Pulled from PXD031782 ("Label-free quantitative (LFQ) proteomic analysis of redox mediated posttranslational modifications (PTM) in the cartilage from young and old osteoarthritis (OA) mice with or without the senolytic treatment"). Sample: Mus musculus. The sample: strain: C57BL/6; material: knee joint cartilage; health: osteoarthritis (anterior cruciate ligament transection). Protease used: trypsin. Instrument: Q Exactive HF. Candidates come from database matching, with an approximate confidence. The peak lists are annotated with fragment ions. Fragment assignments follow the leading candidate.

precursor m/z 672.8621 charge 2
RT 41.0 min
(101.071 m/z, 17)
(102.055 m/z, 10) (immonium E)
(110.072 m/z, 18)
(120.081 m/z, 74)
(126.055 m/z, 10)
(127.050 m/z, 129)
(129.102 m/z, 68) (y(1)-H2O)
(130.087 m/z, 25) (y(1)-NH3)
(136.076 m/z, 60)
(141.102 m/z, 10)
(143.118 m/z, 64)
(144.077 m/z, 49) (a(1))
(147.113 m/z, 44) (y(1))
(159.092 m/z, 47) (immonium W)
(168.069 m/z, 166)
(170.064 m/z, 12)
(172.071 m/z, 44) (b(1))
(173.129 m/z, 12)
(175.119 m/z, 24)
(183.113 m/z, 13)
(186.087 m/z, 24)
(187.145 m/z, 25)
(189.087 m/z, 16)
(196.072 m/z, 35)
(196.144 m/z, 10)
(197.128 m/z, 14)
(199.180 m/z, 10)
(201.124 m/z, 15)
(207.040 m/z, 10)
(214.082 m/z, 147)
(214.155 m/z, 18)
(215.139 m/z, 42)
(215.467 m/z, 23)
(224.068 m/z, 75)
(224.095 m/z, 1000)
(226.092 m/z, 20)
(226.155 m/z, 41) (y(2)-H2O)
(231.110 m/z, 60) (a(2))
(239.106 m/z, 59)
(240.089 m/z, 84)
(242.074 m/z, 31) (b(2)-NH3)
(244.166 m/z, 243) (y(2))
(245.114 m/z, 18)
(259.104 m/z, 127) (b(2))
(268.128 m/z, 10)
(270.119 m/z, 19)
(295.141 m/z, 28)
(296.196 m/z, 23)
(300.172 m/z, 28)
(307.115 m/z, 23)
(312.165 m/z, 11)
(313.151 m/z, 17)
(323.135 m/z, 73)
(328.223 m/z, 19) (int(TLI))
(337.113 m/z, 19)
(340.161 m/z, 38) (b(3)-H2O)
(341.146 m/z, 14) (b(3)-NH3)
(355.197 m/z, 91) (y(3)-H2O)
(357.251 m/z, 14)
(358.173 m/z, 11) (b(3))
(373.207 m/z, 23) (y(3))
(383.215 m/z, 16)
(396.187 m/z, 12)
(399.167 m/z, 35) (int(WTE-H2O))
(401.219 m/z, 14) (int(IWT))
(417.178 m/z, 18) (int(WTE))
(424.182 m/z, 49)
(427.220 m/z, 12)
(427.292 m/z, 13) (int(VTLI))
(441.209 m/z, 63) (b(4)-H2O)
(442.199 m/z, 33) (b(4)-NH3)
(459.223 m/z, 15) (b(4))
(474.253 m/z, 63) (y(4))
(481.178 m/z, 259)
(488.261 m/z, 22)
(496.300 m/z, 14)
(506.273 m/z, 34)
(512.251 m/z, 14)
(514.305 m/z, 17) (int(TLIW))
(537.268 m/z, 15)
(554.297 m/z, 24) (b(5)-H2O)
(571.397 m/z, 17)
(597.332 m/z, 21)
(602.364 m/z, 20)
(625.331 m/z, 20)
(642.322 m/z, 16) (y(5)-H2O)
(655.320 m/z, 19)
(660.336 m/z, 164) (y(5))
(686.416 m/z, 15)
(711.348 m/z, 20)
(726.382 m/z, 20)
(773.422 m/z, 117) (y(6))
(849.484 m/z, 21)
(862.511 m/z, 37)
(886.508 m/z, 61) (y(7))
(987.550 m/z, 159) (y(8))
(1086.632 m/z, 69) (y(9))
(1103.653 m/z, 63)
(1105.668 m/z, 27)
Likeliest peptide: (+57.02)-NSVTLIWTEPK
Estimated confidence: 85%
Formula: C61H97N15O19
Theoretical neutral mass: 1343.7085 Da
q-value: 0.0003
Taxon: Mus musculus
Measured neutral mass: 1343.710 Da
Order not shown by the fragments: none